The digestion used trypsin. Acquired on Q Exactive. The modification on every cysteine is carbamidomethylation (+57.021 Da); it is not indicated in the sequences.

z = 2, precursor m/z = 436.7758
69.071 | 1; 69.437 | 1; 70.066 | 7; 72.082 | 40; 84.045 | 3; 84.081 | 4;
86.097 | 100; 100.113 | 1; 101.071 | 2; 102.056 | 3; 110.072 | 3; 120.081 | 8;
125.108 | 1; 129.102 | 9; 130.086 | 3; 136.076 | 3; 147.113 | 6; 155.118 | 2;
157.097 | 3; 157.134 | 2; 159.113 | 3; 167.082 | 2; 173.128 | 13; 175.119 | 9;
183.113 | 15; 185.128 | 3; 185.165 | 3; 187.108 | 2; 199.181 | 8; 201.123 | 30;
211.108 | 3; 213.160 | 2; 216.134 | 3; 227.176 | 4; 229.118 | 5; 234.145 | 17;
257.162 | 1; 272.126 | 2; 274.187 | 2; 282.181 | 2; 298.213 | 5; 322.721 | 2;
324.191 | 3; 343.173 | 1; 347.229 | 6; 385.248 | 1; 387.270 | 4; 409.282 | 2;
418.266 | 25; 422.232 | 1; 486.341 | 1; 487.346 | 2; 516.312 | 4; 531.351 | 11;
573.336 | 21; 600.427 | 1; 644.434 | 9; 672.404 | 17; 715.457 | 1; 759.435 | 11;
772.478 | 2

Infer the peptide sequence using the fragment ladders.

Neutral mass 871.537 Da (precursor m/z 436.7758, 2+).

y ladder, read from the C-terminal end, beginning with water plus a proton (19.018):
y1 147.113: +128.095 = K
y2 234.145: +87.032 = S
y3 347.229: +113.084 = L/I
y4 418.266: +71.037 = A
y5 531.351: +113.085 = L/I
y6 644.434: +113.083 = L/I
End of the y ladder to MH+: 228.11 = a gap consistent with D + L/I, or E + V, or M + P

These steps get as far as <gap 228.11>LLALSK, leaving the gaps open. Any L could be I.

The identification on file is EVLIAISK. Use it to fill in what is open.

228.11 = EV (calculated 228.111)
Its calculated mass is 871.538 Da, and the precursor gives 871.537.

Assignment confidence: 99%
Fragment annotation:
86.097: immonium L/I
72.082: immonium V
201.123: a2
418.266: y4
234.145: y2
531.351: y5
644.434: y6
129.102: y1-H2O
199.181: internal LI-CO
147.113: y1
347.229: y3
229.118: b2
298.213: internal LIA
84.081: immonium K-NH3
227.176: internal LI
185.165: internal VL-CO
324.191: b3-H2O
102.056: a1
130.086: y1-NH3
211.108: b2-H2O
216.134: y2-H2O
185.128: internal IA
84.045: immonium E-H2O
157.134: internal IA-CO
213.160: internal VL
322.721: y6^2
Probable co-eluting peptide: LSVGEIVR (2+), giving y1 175.119, y2 274.187, y3 387.270, y4 516.312, y5 573.336, y6 672.404, y7 759.435